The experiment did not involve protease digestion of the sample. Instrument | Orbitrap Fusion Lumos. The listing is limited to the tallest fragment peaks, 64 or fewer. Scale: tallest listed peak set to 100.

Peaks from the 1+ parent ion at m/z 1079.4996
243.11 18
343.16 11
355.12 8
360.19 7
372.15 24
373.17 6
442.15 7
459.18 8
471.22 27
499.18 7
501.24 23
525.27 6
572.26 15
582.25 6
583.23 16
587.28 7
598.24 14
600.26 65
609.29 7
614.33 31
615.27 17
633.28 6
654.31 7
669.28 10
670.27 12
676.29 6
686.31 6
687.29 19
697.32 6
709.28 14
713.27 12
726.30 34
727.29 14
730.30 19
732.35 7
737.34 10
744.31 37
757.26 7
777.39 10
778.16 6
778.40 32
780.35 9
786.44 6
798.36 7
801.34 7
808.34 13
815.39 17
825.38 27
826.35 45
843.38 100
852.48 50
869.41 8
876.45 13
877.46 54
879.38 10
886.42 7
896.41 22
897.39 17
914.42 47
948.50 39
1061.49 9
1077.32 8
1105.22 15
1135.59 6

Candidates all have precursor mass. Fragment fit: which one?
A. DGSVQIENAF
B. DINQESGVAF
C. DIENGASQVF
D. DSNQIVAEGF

It's B: DINQESGVAF.

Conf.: firm, 99%
Fragment ions:
m/z 609.29: y(6)
m/z 737.34: y(7)
m/z 343.16: b(3)
m/z 471.22: b(4)
m/z 600.26: b(5)
m/z 687.29: b(6)
m/z 744.31: b(7)
m/z 843.38: b(8)
m/z 914.42: b(9)
m/z 582.25: b(5)-H2O
m/z 583.23: b(5)-NH3
m/z 669.28: b(6)-H2O
m/z 670.27: b(6)-NH3
m/z 726.30: b(7)-H2O
m/z 727.29: b(7)-NH3
m/z 825.38: b(8)-H2O
m/z 826.35: b(8)-NH3
m/z 896.41: b(9)-H2O
m/z 897.39: b(9)-NH3
m/z 572.26: a(5)
m/z 815.39: a(8)
m/z 886.42: a(9)
m/z 1061.49: p-H2O
m/z 243.11: internal-NQ
m/z 372.15: internal-NQE
m/z 373.17: internal-ESGV
m/z 459.18: internal-NQES